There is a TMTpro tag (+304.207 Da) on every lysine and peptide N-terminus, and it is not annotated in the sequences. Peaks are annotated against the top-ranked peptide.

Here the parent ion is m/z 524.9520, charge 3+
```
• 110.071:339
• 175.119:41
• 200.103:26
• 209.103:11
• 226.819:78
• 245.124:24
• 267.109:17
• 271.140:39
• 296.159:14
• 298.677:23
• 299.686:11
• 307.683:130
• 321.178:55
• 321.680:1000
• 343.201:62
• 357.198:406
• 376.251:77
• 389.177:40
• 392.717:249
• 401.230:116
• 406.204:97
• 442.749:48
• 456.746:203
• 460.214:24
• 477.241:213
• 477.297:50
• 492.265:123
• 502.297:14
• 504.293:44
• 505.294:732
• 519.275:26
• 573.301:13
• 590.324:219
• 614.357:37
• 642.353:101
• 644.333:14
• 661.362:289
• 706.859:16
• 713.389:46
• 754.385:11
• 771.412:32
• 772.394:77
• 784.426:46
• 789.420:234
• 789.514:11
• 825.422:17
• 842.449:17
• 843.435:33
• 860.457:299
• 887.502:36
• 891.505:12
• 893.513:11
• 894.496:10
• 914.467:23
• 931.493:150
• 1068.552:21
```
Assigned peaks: y1 at 175.119; y4 at 406.204; y5 at 477.241; y6 at 590.324; y7 at 661.362; y8 at 789.420; y9 at 860.457; y10 at 931.493; y11 at 1068.552; b1 at 376.251; b2 at 505.294; b3 at 642.353; b3(2+) at 321.680; b4 at 713.389; b4(2+) at 357.198; b5 at 784.426; b5(2+) at 392.717; b6(2+) at 456.746; b7(2+) at 492.265; y2-17 at 245.124; y4-17 at 389.177; y5-17 at 460.214; y6-17 at 573.301; y7-17 at 644.333; y8-18 at 771.412; y8-17 at 772.394; y9-18 at 842.449; y9-17 at 843.435; y10-17 at 914.467; a2 at 477.297; a3 at 614.357; prec-17(3+) at 519.275; AQ internal at 200.103; HA internal at 209.103; EH internal at 267.109; AAQ internal at 271.140; Imm-H at 110.071
Top hit: AEHAAQALASGSR (near certain)
Mods: only the fixed ones
Share of listed intensity explained: 88%
Backbone bonds with an ion: 10 of 12
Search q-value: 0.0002
Observed mass: 1571.834 Da
Order taken from the database: S10-S12

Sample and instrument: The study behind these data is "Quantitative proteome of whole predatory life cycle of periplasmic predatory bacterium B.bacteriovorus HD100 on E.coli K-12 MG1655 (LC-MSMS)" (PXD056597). Organism(s): Bdellovibrio bacteriovorus HD100. Sample details: strain: HD100 and K-12 MG1655; material: cell pellet; genotype: wild type; medium: Ca/HEPES buffer. The digesting enzyme was trypsin. Instrument used: Orbitrap Fusion Lumos.